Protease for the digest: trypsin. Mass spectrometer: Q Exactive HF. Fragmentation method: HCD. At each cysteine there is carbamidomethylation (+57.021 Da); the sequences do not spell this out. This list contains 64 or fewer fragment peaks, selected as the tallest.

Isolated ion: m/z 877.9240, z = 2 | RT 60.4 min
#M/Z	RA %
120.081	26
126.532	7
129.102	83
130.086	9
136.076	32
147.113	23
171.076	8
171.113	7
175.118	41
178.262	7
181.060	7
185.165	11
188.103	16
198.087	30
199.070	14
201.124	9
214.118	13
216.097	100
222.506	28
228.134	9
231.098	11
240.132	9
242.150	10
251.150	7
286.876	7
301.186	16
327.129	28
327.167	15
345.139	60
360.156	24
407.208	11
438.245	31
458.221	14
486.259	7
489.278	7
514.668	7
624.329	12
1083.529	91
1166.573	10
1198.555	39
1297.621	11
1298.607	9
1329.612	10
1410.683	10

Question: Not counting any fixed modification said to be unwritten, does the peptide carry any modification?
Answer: The answer is no.

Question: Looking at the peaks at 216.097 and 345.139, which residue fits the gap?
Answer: The gap comes to 129.042. The residue that fits is glutamate (E), residue mass 129.043.

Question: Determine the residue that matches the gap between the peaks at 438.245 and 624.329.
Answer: gap=186.084; residue=tryptophan (W); residue mass=186.079

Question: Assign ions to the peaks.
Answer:
  120.081 imm F
  129.102 y(1)-H2O
  130.086 y(1)-NH3
  147.113 y(1)
  188.103 a(2)
  198.087 b(2)-H2O
  199.070 b(2)-NH3
  216.097 b(2)
  231.098 internal TE
  301.186 y(3)
  327.129 b(3)-H2O
  345.139 b(3)
  438.245 y(4)
  458.221 b(4)
  624.329 y(5)
  1083.529 y(9)
  1198.555 y(10)
  1297.621 y(11)

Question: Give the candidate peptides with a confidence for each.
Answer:
#1 NTELVDPSFQWHGPK (0.99)

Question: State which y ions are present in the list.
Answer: y1, y3, y4, y5, y9, y10 and y11.